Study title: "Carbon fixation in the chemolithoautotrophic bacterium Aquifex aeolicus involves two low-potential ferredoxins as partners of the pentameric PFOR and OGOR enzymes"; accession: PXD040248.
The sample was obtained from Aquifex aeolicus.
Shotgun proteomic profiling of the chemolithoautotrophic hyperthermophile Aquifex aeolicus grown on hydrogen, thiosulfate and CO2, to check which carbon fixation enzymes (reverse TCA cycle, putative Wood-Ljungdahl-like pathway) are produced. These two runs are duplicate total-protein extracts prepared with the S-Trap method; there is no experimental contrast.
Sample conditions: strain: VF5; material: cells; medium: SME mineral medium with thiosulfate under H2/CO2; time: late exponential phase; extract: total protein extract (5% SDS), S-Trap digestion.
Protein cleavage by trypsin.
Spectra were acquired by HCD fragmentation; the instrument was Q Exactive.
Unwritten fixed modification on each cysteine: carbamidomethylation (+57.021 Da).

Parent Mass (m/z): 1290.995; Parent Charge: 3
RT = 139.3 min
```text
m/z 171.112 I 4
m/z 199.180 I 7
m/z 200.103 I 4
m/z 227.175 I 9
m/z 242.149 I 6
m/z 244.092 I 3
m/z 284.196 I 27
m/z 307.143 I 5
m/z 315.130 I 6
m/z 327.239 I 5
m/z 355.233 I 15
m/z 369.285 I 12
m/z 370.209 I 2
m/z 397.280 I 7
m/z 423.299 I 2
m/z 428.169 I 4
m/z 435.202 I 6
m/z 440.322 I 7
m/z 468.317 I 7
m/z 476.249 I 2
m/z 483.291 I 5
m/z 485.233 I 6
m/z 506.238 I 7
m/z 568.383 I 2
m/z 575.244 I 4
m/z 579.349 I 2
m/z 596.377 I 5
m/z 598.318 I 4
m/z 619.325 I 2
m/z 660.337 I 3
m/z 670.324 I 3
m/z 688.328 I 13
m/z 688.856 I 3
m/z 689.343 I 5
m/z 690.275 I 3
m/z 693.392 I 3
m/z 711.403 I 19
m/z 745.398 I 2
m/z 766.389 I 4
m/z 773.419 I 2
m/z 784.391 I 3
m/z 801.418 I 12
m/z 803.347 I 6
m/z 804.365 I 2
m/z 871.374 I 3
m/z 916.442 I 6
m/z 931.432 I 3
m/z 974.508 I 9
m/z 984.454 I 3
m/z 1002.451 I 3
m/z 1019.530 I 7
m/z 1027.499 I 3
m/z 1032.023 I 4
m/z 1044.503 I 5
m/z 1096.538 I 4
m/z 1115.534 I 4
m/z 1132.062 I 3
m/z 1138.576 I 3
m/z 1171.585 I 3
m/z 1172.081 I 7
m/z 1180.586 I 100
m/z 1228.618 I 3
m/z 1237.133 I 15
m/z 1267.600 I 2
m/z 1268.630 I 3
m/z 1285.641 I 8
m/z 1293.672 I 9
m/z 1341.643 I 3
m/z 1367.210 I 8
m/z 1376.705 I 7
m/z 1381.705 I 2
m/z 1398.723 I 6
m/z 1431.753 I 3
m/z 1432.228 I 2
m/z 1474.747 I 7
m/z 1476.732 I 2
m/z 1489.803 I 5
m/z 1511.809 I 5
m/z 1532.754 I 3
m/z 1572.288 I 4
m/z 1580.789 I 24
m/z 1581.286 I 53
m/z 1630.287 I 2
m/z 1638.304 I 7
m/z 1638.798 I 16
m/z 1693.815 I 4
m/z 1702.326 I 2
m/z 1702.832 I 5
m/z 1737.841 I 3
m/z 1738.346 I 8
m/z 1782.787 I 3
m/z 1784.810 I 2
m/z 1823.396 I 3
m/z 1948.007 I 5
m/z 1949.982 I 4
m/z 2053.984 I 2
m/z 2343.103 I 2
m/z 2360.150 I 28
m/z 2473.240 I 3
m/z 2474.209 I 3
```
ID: ILGLAQDPDSQFLIPAEDSGSNIISNRPGVFIAGACK (99%)
Modified residues: only the fixed ones; Share of listed intensity explained: 81%; Cleavages seen: 23 of 36; Observed mass: 3869.963 Da; Order not shown by the fragments: P8-D9, S10-Q11, S19-I23, S25-R27, P28-V30, G34-A35, C36-K37
Assigned peaks: 171.11 [internal LG]; 199.18 [a2]; 200.10 [internal AQ]; 227.18 [b2]; 242.15 [internal GLA]; 244.09 [internal QD]; 284.20 [b3]; 307.14 [y2]; 315.13 [internal AQD]; 355.23 [internal LGLA]; 369.29 [a4]; 370.21 [internal GLAQ]; 397.28 [b4]; 435.20 [y4]; 440.32 [a5]; 468.32 [b5]; 476.25 [internal SQFL]; 506.24 [y5]; 568.38 [a6]; 575.24 [internal PDSQF]; 579.35 [b6-NH3]; 596.38 [b6]; 619.33 [y6]; 688.33 [internal PDSQFL]; 688.86 [y13++]; 693.39 [b7-H2O]; 711.40 [b7]; 745.40 [y14++]; 766.39 [y7]; 974.51 [y19++]; 1019.53 [y10]; 1032.02 [y20++]; 1096.54 [y21++]; 1132.06 [y22++]; 1138.58 [b11]; 1171.59 [y23-H2O++]; 1172.08 [y23-NH3++]; 1180.59 [y23++]; 1228.62 [y24-NH3++]; 1237.13 [y24++]; 1268.63 [b12-NH3]; 1285.64 [b12]; 1293.67 [y25++]; 1367.21 [y26++]; 1376.71 [y13]; 1381.71 [b13-NH3]; 1398.72 [b13]; 1474.75 [y28++]; 1489.80 [y14]; 1511.81 [b14]; 1572.29 [y30-NH3++]; 1580.79 [y30++]; 1581.29 [y30++ isotope]; 1638.30 [y31++]; 1638.80 [y31++ isotope]; 1693.82 [y32-NH3++]; 1702.33 [y32++]; 1702.83 [y32++ isotope]; 1737.84 [y33++]; 1738.35 [y33++ isotope]; 1948.01 [y19]; 2360.15 [y23]; 2473.24 [y24]